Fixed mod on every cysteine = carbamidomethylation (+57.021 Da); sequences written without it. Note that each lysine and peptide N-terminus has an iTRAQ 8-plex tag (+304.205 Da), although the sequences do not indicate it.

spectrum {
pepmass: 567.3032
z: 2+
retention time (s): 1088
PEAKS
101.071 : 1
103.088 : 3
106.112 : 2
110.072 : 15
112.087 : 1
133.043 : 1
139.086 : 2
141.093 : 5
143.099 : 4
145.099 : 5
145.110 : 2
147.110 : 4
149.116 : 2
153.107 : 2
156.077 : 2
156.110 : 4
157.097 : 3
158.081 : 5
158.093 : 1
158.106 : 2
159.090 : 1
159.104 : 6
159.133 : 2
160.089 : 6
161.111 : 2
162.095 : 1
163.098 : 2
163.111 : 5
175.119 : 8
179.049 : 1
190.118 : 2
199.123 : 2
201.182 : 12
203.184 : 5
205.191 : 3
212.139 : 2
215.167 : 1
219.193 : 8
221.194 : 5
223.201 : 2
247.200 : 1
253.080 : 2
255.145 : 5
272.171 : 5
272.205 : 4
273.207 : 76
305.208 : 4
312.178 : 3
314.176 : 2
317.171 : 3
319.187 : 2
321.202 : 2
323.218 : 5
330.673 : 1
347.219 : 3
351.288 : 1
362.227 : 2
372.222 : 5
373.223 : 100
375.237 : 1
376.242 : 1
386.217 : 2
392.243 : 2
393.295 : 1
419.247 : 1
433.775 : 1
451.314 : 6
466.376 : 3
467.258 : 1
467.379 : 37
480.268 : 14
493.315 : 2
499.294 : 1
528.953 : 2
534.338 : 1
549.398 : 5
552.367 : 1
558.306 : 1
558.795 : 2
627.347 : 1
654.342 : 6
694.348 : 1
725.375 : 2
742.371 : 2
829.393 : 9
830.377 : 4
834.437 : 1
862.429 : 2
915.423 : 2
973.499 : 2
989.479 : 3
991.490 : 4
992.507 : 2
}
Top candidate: SFDAHPR - 90%
PTMs: only the fixed ones | Elemental formula: C43[13C]7H76N15[15N]O14 | Calculated mass: 1132.5932 Da | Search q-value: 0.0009
Matched peaks: 110.072 -> imm(H), 112.087 -> imm(R-NH3), 158.093 -> y1-NH3, 175.119 -> y1, 255.145 -> y2-NH3, 272.171 -> y2, 392.243 -> b1, 480.268 -> y4, 558.306 -> precursor-H2O++, 558.795 -> precursor-NH3++, 654.342 -> b3, 725.375 -> b4, 742.371 -> y6, 834.437 -> a5, 862.429 -> b5

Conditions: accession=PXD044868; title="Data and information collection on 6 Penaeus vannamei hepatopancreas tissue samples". The sample is from Penaeus vannamei. Experimental condition: material: hepatopancreas; treatment: white spot syndrome virus infection; time: 12 h post infection. Proteins were proteolysed with trypsin. Measured on Q Exactive HF.